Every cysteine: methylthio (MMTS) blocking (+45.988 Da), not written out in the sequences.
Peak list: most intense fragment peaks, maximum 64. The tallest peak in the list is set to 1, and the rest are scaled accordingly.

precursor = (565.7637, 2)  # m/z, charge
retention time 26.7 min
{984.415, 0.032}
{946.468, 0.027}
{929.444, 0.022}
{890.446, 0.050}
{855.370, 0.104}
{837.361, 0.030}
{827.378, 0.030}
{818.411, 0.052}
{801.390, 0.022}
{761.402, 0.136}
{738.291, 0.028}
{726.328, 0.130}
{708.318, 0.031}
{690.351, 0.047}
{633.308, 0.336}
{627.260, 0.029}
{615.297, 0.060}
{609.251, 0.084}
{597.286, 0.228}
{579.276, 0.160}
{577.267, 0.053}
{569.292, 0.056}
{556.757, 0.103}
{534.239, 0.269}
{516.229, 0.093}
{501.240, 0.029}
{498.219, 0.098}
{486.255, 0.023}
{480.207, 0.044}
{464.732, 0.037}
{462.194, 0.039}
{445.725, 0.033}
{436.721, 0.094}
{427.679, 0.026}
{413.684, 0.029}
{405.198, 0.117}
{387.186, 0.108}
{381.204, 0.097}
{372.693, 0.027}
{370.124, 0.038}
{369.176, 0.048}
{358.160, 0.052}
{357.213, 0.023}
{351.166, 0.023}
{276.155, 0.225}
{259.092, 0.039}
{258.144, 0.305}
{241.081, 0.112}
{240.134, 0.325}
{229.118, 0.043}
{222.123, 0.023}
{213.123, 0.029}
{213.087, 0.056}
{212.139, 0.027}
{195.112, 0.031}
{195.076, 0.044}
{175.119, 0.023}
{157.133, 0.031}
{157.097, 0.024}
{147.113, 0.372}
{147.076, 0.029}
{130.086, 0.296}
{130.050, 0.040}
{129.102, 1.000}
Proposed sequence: (pyro)-QEEKVEEEK
Match confidence: 0.99
Mods: cyclisation to pyroglutamate on the N-terminus
Elemental formula: C47H75N11O21
Mass error: -0.9 ppm
Bonds covered: 7 of 8
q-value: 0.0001
Measured neutral mass: 1129.513 Da
Peak identities:
{984.415, 0.032} <b8>
{946.468, 0.027} <?>
{929.444, 0.022} <?>
{890.446, 0.050} <y7>
{855.370, 0.104} <b7>
{837.361, 0.030} <b7-18>
{827.378, 0.030} <a7>
{818.411, 0.052} <?>
{801.390, 0.022} <?>
{761.402, 0.136} <y6>
{738.291, 0.028} <?>
{726.328, 0.130} <b6>
{708.318, 0.031} <b6-18>
{690.351, 0.047} <?>
{633.308, 0.336} <y5>
{627.260, 0.029} <?>
{615.297, 0.060} <y5-18>
{609.251, 0.084} <?>
{597.286, 0.228} <b5>
{579.276, 0.160} <b5-18>
{577.267, 0.053} <?>
{569.292, 0.056} <a5>
{556.757, 0.103} <p-18(2+)>
{534.239, 0.269} <y4>
{516.229, 0.093} <y4-18>
{501.240, 0.029} <y8-18(2+)>
{498.219, 0.098} <b4>
{486.255, 0.023} <int EEKV>
{480.207, 0.044} <b4-18>
{464.732, 0.037} <?>
{462.194, 0.039} <?>
{445.725, 0.033} <y7(2+)>
{436.721, 0.094} <y7-18(2+)>
{427.679, 0.026} <?>
{413.684, 0.029} <?>
{405.198, 0.117} <y3>
{387.186, 0.108} <y3-18>
{381.204, 0.097} <y6(2+)>
{372.693, 0.027} <y6-17(2+)>
{370.124, 0.038} <b3>
{369.176, 0.048} <?>
{358.160, 0.052} <int VEE>
{357.213, 0.023} <int EKV>
{351.166, 0.023} <?>
{276.155, 0.225} <y2>
{259.092, 0.039} <int EE>
{258.144, 0.305} <y2-18>
{241.081, 0.112} <b2>
{240.134, 0.325} <?>
{229.118, 0.043} <int VE>
{222.123, 0.023} <?>
{213.123, 0.029} <?>
{213.087, 0.056} <a2>
{212.139, 0.027} <?>
{195.112, 0.031} <?>
{195.076, 0.044} <?>
{175.119, 0.023} <?>
{157.133, 0.031} <?>
{157.097, 0.024} <?>
{147.113, 0.372} <y1>
{147.076, 0.029} <?>
{130.086, 0.296} <y1-17>
{130.050, 0.040} <?>
{129.102, 1.000} <y1-18>

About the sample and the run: Species of origin: Marchantia polymorpha. Proteins were subjected to digestion with trypsin. The fragmentation method was HCD, and the measurements were made on Orbitrap Exploris 480.